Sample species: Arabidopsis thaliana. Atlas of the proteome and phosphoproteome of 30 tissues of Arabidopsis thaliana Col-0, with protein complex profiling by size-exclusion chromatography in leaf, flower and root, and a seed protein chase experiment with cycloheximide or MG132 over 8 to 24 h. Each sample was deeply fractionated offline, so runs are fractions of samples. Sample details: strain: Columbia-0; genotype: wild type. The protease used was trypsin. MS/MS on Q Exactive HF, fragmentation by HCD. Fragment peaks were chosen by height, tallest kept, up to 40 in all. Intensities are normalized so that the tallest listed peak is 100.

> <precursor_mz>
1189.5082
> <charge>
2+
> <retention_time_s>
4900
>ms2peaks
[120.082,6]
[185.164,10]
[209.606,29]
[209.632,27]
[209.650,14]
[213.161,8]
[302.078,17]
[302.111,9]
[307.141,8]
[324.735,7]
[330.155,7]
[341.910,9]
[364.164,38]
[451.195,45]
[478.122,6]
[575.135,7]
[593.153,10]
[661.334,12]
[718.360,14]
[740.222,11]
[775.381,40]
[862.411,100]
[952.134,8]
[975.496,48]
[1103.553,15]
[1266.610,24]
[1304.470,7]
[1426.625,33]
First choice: LVSC(cam)DDDFC(cam)YQISGGPLSGC(cam)K
Confidence in the match: very high
Molecular formula: C99H152N26O36S3 | Error: -0.3 ppm | Intensity explained: 71% | Bond coverage: 12 of 20 | Stretches of unproven order: L1-V2, S3-F8, P16-L17, C20-K21
Marked peaks: y2 +C(cam)K = 307.141; y3 +G = 364.164; y4 +S = 451.195; y6 +PL = 661.334; y7 +G = 718.360; y8 +G = 775.381; y9 +S = 862.411; y10 +I = 975.496; y11 +Q = 1103.553; y12 +Y = 1266.610; y13 +C(cam) = 1426.625; b2 +LV = 213.161; a2 = 185.164; internal SC(cam)DD = 478.122; immonium F = 120.082